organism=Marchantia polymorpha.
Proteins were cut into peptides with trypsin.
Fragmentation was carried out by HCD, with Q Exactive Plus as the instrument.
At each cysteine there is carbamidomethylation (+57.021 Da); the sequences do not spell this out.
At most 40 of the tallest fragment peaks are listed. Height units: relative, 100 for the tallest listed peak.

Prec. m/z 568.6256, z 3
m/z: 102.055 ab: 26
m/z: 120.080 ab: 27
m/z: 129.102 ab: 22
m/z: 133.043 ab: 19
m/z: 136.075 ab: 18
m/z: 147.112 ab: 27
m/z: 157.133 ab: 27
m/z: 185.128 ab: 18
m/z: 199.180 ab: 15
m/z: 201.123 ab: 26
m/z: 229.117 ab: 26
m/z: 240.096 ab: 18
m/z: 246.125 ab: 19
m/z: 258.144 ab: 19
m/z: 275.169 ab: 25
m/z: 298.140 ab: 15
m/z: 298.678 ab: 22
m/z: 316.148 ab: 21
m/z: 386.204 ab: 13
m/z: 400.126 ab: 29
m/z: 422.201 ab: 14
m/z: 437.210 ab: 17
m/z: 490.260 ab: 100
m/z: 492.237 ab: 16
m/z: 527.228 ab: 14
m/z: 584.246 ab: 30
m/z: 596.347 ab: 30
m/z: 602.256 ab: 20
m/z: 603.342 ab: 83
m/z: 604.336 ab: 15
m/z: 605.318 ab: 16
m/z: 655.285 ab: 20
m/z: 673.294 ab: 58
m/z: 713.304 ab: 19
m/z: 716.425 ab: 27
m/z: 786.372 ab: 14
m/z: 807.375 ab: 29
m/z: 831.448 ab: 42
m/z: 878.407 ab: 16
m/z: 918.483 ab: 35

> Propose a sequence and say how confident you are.
EQCIAALSDLLSQQK
Reliability: confident, 99%

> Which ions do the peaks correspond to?
- a1, 102.055
- y1-H2O, 129.102
- imm. C(cam), 133.043
- y1, 147.112
- int IA-CO, 157.133
- int IA, 185.128
- int LS, 201.123
- int DL, 229.117
- b2-H2O, 240.096
- y2-NH3, 258.144
- y2, 275.169
- int LSD-H2O, 298.140
- int LSD, 316.148
- y3-NH3, 386.204
- b3-H2O, 400.126
- y4, 490.260
- b5-H2O, 584.246
- b5, 602.256
- y5, 603.342
- b6-H2O, 655.285
- b6, 673.294
- y6, 716.425
- b7, 786.372
- y7, 831.448
- y8, 918.483

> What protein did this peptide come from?
PCI domain-containing protein (AXG93_620s1090, A0A176VSE1), residues 177 to 191; number of other genes with the same peptide: 1.

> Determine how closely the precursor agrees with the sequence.
The computed m/z is 568.6259; the error is therefore -0.6 ppm.